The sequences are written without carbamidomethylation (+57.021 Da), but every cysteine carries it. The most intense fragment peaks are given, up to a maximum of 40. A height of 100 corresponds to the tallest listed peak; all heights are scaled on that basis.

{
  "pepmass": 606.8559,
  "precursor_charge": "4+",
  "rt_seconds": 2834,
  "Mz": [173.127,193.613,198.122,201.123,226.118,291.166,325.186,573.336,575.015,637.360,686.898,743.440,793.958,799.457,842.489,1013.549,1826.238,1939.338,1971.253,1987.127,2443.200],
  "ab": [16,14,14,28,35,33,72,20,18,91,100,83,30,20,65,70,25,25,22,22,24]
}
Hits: {"KVPQVSTPTLVEVSRNLGKVGSK isolated at M+1": "90%"}
Modifications: none
Explained intensity: 63%
Bond coverage: 6 of 22
Taxon: Homo sapiens
Measured neutral mass: 2423.394 Da (M+1 peak)
Residues whose order the peaks leave open: K1-T7, E12-V20, G21-K23
Peaks accounted for: internal PQ-CO at 198.122, internal PQ at 226.118, y3 at 291.166, internal VPQ at 325.186, y12(2+) at 637.360, y13(2+) at 686.898, y14(2+) at 743.440, y15(2+) at 793.958, y16(2+) at 842.489

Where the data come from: Sample species: Homo sapiens. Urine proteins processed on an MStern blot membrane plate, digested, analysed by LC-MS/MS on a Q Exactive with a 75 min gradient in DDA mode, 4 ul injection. Recorded for this sample: material: urine; method: MStern blot, Q Exactive, 75 min gradient, DDA. Digestion protease: trypsin. The spectra were recorded with HCD fragmentation.